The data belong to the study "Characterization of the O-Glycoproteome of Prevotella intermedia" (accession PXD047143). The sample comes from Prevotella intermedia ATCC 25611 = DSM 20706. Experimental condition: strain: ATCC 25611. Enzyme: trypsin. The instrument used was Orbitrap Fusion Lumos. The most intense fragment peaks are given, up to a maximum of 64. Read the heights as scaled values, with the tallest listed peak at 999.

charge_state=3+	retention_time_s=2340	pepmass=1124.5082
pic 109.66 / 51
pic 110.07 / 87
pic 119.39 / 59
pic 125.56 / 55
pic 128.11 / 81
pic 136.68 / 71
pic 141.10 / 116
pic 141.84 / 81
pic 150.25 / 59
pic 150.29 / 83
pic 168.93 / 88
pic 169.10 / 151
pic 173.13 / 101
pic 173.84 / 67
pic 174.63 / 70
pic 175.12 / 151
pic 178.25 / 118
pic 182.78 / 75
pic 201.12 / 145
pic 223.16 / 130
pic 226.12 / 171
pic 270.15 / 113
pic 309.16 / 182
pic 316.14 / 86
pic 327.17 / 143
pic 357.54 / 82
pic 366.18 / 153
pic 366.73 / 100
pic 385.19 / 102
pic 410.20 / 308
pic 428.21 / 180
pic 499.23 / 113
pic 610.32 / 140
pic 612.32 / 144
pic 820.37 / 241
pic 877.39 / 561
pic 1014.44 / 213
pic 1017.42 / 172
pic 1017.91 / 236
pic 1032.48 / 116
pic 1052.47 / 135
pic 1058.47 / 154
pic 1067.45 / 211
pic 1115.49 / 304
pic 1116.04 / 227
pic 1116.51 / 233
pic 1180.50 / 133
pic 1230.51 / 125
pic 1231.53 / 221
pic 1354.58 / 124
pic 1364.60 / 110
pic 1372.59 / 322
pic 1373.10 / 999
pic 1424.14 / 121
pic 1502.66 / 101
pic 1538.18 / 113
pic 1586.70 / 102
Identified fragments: 110.07 = immonium H; 173.13 = a2; 175.12 = y1; 201.12 = b2; 226.12 = internal PAG; 270.15 = internal TPA; 327.17 = internal TPAG; 385.19 = internal TPW; 428.21 = internal PAGTT; 499.23 = internal PWTN; 610.32 = b7-18; 612.32 = internal PWTNI; 820.37 = y7; 877.39 = y8; 1014.44 = y9; 1017.42 = y19(2+); 1017.91 = y19(2+) isotope; 1115.49 = y10; 1180.50 = y22(2+); 1230.51 = y11; 1372.59 = y25(2+); 1373.10 = y25(2+) isotope
Best hit: VTPAGTTPWTNIVTSGQDEGEDTHGPSMNSER
Match probability: 0.90
Modified residues: none
Molecular formula: C139H215N41O55S
Monoisotopic mass: 3370.5008 Da
Backbone bonds with an ion: 10 of 31
Precursor neutral mass: 3370.503 Da
Order taken from the database: V1-T2, P3-T7, P8-T10, N11-V13, T14-E21, P26-E31